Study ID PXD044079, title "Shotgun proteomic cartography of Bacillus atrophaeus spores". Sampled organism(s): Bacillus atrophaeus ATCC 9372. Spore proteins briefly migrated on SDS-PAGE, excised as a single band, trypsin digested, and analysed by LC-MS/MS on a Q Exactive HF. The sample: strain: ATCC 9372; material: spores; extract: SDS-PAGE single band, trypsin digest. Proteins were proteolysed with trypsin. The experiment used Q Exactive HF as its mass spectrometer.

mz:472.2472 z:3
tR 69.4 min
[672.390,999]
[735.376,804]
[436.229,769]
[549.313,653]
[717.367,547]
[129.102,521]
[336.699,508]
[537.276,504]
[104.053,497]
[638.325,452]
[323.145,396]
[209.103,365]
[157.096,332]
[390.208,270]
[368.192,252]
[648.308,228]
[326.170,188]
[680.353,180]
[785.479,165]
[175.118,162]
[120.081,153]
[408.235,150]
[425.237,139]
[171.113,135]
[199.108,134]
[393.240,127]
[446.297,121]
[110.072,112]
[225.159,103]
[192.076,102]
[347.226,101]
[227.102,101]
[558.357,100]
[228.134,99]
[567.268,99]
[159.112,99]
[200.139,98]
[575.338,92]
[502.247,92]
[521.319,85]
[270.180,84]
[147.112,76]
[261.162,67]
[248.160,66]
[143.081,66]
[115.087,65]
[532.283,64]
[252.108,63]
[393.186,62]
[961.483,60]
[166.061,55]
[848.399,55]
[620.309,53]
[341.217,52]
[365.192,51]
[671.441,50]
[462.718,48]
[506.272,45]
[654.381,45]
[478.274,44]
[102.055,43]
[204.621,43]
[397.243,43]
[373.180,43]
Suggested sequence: AHNILMPTFSQR [near certain]
Monoisotopic mass: 1413.7187 Da; Precursor error: +0.8 ppm; Intensity explained: 59%; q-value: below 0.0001; Measured neutral mass: 1413.720 Da; Stretches of unproven order: A1-H2, S10-Q11
Ion assignments: 735.376 [y6], 436.229 [b4], 549.313 [b5], 717.367 [y6-H2O], 537.276 [y4], 104.053 [imm. M], 638.325 [y5], 323.145 [b3], 209.103 [b2], 390.208 [y3], 368.192 [y6 2+], 680.353 [b6], 175.118 [y1], 120.081 [imm. F], 408.235 [a4], 171.113 [int PT-CO], 199.108 [int PT], 110.072 [imm. H], 228.134 [int NI], 200.139 [int NI-CO], 521.319 [a5], 532.283 [b5-NH3], 252.108 [int HN], 961.483 [y8-H2O], 848.399 [y7-H2O], 620.309 [y5-H2O], 341.217 [int NIL], 365.192 [int HNI], 478.274 [int HNIL], 373.180 [y3-NH3]
Further peaks fit a co-eluting peptide: GVLPEVVTK (2+, m/z 471.29): 147.112 [y1], 157.096 [b2], 248.160 [y2], 270.180 [b3], 347.226 [y3], 446.297 [y4], 575.338 [y5], 672.390 [y6], 785.479 [y7]